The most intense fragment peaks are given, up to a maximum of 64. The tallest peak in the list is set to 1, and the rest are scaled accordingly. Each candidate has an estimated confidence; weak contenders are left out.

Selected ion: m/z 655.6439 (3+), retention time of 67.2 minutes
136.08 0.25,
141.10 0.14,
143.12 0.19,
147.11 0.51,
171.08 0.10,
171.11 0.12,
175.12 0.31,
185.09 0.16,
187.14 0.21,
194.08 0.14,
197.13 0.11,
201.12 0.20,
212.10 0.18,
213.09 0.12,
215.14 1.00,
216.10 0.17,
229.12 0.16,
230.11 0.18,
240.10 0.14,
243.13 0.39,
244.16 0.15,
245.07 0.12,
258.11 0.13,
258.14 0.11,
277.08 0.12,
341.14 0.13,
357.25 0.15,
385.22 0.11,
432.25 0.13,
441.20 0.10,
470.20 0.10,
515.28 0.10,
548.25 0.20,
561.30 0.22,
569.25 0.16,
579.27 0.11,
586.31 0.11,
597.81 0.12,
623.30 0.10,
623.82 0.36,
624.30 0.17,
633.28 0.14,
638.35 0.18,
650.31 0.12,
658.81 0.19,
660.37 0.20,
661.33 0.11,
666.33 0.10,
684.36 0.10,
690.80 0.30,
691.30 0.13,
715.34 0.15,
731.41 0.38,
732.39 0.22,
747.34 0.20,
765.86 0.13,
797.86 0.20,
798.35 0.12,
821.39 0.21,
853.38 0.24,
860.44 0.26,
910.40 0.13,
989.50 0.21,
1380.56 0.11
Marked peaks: y1 +K at 147.11, y3 +RE at 432.25, y4 +E at 561.30, y5 +V at 660.37, y6 +A at 731.41, y7 +E at 860.44, y8 +E at 989.50, y10^2 +EM(ox) at 633.28, y11^2 +D at 690.80, y12^2 +L at 747.34, y13^2 +T at 797.86, b2 +LE at 243.13, y2-18 at 258.14, y11-64^2 at 658.81, y14-17^2 at 853.38, a2 at 215.14, int VER at 385.22
Top hit: LEQTLDEM(ox)EEAVEREK
Chance of being right: 0.99
PTMs: oxidation on M8; Molecular formula: C80H133N21O34S; Theoretical neutral mass: 1963.9045 Da; Precursor mass error: +2.8 ppm; Explained intensity: 40%; Backbone bonds with an ion: 12 of 15; From protein: Myosin-1 (myo-1, P02567); Protein positions: 1034-1049; Protein's organism: Caenorhabditis elegans; Stretches of unproven order: L1-E2, E7-M8, R14-E15

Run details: The study's record names Caenorhabditis elegans and Homo sapiens. Digestion protease: trypsin. Acquired on Q Exactive HF with HCD.